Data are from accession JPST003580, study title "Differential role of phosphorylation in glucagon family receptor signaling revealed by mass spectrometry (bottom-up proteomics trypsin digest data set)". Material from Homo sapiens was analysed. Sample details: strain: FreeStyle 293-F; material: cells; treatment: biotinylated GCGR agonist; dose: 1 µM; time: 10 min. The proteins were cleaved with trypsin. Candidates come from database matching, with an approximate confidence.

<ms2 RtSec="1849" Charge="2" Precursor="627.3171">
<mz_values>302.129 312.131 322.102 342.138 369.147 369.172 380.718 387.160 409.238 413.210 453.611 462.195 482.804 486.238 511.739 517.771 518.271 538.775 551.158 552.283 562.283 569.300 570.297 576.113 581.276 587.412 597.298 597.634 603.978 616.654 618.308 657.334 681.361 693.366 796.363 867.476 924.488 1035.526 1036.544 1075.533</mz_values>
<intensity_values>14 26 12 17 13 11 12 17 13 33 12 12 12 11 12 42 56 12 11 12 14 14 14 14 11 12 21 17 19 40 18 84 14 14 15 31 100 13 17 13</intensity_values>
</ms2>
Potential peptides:
- (cam)-GSQGPLPFHEK: favoured
Precursor neutral mass: 1252.620 Da
What each peak is: b3-H2O = 312.131, b4-H2O = 369.147, b4 = 387.160, y3 = 413.210, y9-H2O 2+ = 517.771, y9-NH3 2+ = 518.271, a6 = 569.300, y10 2+ = 570.297, b6 = 597.298, parent-H2O 2+ = 618.308, y5 = 657.334, y7 = 867.476, y8 = 924.488, y9-NH3 = 1035.526